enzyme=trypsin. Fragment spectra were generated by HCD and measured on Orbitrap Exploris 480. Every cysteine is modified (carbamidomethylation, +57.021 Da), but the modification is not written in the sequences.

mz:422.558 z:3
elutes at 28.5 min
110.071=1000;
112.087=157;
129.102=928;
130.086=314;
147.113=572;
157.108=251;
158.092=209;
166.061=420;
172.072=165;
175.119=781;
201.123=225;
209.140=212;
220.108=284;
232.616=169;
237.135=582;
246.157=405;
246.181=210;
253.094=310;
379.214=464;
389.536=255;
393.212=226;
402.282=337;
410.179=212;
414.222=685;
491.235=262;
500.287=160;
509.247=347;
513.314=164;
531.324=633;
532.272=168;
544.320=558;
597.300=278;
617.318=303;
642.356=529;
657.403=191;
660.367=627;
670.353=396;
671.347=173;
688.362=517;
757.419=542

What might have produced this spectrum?
VHGNTPEEVRK
How sure: 0.99

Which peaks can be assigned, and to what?
147.113 y1 | 402.282 y3 | 531.324 y4 | 660.367 y5 | 757.419 y6 | 379.214 y6²⁺ | 389.536 y10³⁺ | 237.135 b2 | 509.247 b5 | 129.102 y1-H2O | 130.086 y1-NH3 | 513.314 y4-H2O | 642.356 y5-H2O | 491.235 b5-H2O | 209.140 a2 | 172.072 int GN | 410.179 int HGNT | 110.071 immonium H | 112.087 immonium R-NH3